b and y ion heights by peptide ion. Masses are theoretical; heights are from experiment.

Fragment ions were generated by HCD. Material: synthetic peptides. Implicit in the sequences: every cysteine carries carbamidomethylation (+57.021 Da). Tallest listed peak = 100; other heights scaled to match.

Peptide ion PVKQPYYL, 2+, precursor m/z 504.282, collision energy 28
132.102 → 35 y1
197.128 → 35 b2
275.671 → 4 b5++
295.165 → 100 y2
325.223 → 12 b3
357.203 → 59 b6++
438.734 → 74 b7++
453.282 → 42 b4
458.229 → 4 y3
550.335 → 6 b5
555.281 → 52 y4
683.340 → 7 y5
713.398 → 54 b6
811.435 → 75 y6
876.461 → 22 b7
910.503 → 31 y7

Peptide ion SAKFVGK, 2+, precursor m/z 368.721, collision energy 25
147.113 → 26 y1
159.076 → 38 b2
204.134 → 47 y2
287.171 → 8 b3
289.687 → 46 y5++
303.203 → 22 y3
325.205 → 44 y6++
434.240 → 23 b4
450.271 → 77 y4
533.308 → 21 b5
578.366 → 100 y5
590.330 → 21 b6
649.403 → 15 y6

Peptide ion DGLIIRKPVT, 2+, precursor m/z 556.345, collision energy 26
286.140 → 100 b3
316.187 → 29 y3
399.224 → 29 b4
413.779 → 29 y7++
496.816 → 29 b9++
498.832 → 100 y9++
600.383 → 29 y5
713.467 → 71 y6
796.504 → 43 b7
826.551 → 43 y7

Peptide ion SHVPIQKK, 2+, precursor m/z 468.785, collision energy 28
147.113 → 14 y1
225.098 → 89 b2
275.208 → 7 y2
324.167 → 69 b3
403.266 → 4 y3
421.219 → 1 b4
425.269 → 9 y7++
516.350 → 2 y4
534.303 → 2 b5
613.403 → 100 y5
662.362 → 5 b6
712.472 → 44 y6
790.457 → 4 b7

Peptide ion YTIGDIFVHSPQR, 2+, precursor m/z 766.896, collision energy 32
175.119 → 29 y1
265.118 → 46 b2
400.230 → 34 y3
435.733 → 6 y7++
487.262 → 60 y4
492.275 → 11 y8++
549.788 → 6 y9++
550.251 → 17 b5
578.299 → 27 y10++
624.321 → 93 y5
634.841 → 41 y11++
663.335 → 7 b6
685.365 → 22 y12++
723.390 → 49 y6
870.458 → 98 y7
983.542 → 42 y8
1046.531 → 5 b9
1098.569 → 26 y9
1133.563 → 6 b10
1155.591 → 100 y10
1268.675 → 44 y11
1369.722 → 6 y12

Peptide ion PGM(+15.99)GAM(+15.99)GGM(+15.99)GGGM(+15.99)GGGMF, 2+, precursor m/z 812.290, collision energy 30
166.086 → 67 y1
297.127 → 57 y2
302.117 → 32 b3
354.148 → 14 y3
359.138 → 14 b4
430.175 → 58 b5
468.191 → 20 y5
577.211 → 83 b6
634.232 → 14 b7
691.254 → 22 b8
786.291 → 17 y9
838.289 → 66 b9
895.311 → 17 b10
952.332 → 37 b11
1009.354 → 100 b12
1047.369 → 12 y12
1156.389 → 22 b13
1327.453 → 39 b16

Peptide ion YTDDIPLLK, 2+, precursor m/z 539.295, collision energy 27
147.113 → 6 y1
260.197 → 4 y2
265.118 → 37 b2
380.145 → 3 b3
457.763 → 6 y8++
470.334 → 37 y4
495.172 → 7 b4
583.418 → 15 y5
608.256 → 3 b5
698.445 → 15 y6
813.472 → 100 y7
818.393 → 2 b7
914.519 → 47 y8

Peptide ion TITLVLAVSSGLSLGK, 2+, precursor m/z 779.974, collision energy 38
147.113 → 17 y1
204.134 → 38 y2
215.139 → 100 b2
316.187 → 57 b3
317.218 → 16 y3
404.250 → 50 y4
429.271 → 19 b4
574.356 → 17 y6
661.388 → 23 y7
748.420 → 41 y8
847.488 → 22 y9
918.525 → 28 y10
1031.609 → 30 y11
1130.678 → 6 y12

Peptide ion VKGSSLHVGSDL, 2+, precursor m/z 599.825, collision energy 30
132.102 → 6 y1
228.171 → 24 b2
247.129 → 9 y2
285.192 → 3 b3
334.161 → 3 y3
355.203 → 4 b7++
391.182 → 5 y4
404.737 → 2 b8++
433.248 → 3 b9++
476.764 → 4 b10++
490.251 → 9 y5
534.278 → 25 b11++
550.291 → 60 y11++
572.340 → 7 b6
627.310 → 13 y6
709.399 → 13 b7
740.394 → 4 y7
808.468 → 9 b8
827.426 → 6 y8
914.458 → 7 y9
971.479 → 100 y10
1067.548 → 2 b11
1099.574 → 4 y11

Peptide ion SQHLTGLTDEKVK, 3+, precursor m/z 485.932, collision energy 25
147.113 → 8 y1
216.098 → 27 b2
246.181 → 4 y2
252.163 → 7 y4++
284.148 → 2 b5++
309.676 → 9 y5++
312.659 → 3 b6++
353.157 → 13 b3
360.200 → 59 y6++
369.201 → 10 b7++
374.276 → 7 y3
416.742 → 6 y7++
419.725 → 10 b8++
445.253 → 9 y8++
466.241 → 9 b4
477.238 → 6 b9++
495.777 → 11 y9++
503.319 → 18 y4
552.319 → 17 y10++
567.289 → 7 b5
618.346 → 53 y5
620.848 → 100 y11++
624.310 → 36 b6
655.341 → 12 b12++
719.393 → 74 y6
737.394 → 34 b7
832.477 → 2 y7
838.442 → 3 b8
889.499 → 7 y8
953.469 → 6 b9
990.547 → 8 y9
1082.511 → 3 b10

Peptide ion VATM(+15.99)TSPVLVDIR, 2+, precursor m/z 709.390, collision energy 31
171.113 → 11 b2
175.119 → 8 y1
272.160 → 8 b3
288.203 → 59 y2
403.230 → 16 y3
406.255 → 2 y7++
502.298 → 12 y4
520.244 → 2 b5
573.813 → 3 y10++
607.276 → 1 b6
615.382 → 10 y5
624.337 → 8 y11++
659.855 → 4 y12++
714.451 → 4 y6
811.504 → 100 y7
898.536 → 47 y8
999.583 → 53 y9
1146.619 → 8 y10
1247.666 → 3 y11

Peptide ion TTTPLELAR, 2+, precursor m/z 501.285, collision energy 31
203.103 → 11 b2
246.156 → 3 y2
349.713 → 43 y6++
359.240 → 9 y3
400.237 → 12 y7++
488.283 → 24 y4
601.367 → 21 y5
698.420 → 100 y6
799.467 → 30 y7
900.515 → 2 y8

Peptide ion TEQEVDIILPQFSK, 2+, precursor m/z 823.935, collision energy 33
147.113 → 2 y1
231.098 → 15 b2
234.145 → 5 y2
359.156 → 13 b3
381.213 → 13 y3
488.199 → 17 b4
509.272 → 3 y4
587.267 → 4 b5
606.325 → 100 y5
702.294 → 6 b6
719.409 → 30 y6
815.378 → 4 b7
832.493 → 18 y7
928.462 → 2 b8
945.577 → 9 y8
1060.604 → 27 y9
1159.672 → 12 y10
1288.715 → 7 y11
1416.773 → 2 y12